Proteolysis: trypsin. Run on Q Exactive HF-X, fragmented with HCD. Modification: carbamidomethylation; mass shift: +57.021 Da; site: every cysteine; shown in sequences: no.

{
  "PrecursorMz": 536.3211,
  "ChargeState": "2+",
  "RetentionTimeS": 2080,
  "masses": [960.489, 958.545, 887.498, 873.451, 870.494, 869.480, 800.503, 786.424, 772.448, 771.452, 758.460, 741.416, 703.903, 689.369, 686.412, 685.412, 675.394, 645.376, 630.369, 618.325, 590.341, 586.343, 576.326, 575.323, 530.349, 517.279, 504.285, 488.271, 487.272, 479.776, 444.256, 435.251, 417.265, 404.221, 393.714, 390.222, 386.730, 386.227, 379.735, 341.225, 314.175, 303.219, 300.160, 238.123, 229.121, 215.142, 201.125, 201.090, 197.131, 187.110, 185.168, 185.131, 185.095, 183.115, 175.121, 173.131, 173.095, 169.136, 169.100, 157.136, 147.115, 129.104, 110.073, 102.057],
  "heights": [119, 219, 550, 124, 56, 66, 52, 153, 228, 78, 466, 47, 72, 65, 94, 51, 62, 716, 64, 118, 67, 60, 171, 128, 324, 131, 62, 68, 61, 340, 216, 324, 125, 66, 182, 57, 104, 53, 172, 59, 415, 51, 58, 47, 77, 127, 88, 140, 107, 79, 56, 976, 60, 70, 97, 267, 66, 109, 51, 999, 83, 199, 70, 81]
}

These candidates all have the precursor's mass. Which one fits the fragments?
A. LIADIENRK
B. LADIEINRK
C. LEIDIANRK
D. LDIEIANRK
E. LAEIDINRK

Candidate E. How many b and y ions match? 5 for A, 11 for B, 5 for C, 6 for D and 13 for E.

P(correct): 99%
Annotation: 102.06 (Imm-E), 129.10 (y1-18), 147.12 (y1), 157.14 (a2), 173.10 (internal AE-28), 185.13 (b2), 201.09 (internal AE), 201.13 (internal ID-28), 229.12 (internal ID), 303.22 (y2), 314.18 (b3), 379.74 (y6^2), 417.27 (y3), 435.25 (y7-18^2), 444.26 (y7^2), 479.78 (y8^2), 530.35 (y4), 645.38 (y5), 758.46 (y6), 887.50 (y7), 958.55 (y8)